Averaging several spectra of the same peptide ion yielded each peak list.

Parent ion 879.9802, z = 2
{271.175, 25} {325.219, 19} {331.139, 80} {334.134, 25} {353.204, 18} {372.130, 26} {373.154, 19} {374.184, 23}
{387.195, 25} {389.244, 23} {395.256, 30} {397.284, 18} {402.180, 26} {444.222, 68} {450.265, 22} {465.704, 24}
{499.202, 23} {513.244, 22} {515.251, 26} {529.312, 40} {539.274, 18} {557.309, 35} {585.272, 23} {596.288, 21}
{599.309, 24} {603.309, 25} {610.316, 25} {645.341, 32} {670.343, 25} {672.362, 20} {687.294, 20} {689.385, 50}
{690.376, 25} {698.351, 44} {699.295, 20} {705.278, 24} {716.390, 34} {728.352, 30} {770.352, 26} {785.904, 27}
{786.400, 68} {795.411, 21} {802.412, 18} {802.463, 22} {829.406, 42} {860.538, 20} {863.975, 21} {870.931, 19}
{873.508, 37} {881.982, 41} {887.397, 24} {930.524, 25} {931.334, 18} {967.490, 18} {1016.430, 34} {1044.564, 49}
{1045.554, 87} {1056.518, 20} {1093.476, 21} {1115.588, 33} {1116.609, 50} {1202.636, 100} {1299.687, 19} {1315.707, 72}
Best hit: AVC[+57.0215]ILSANGAISNVTLR 0.99
PTMs: carbamidomethylation on C3; Chemical formula: C74H131N23O24S; Calculated mass: 1757.9458 Da; Matched intensity: 42%; Order taken from the database: A1-C3, S12-V14, T15-R17
Peak labels: 271.175: y(2)-17; 331.139: b(3); 387.195: int(C[+57.0215]IL); 389.244: y(3); 444.222: b(4); 529.312: a(5); 557.309: b(5); 672.362: y(6)-17; 689.385: y(6); 785.904: y(15)-18^2+; 786.400: y(15)-17^2+; 802.463: y(7); 829.406: b(8); 873.508: y(8); 930.524: y(9); 1044.564: y(10); 1115.588: y(11); 1202.636: y(12); 1315.707: y(13)

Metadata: Sample organism: Zea mays. MS2 fragmentation method: CID.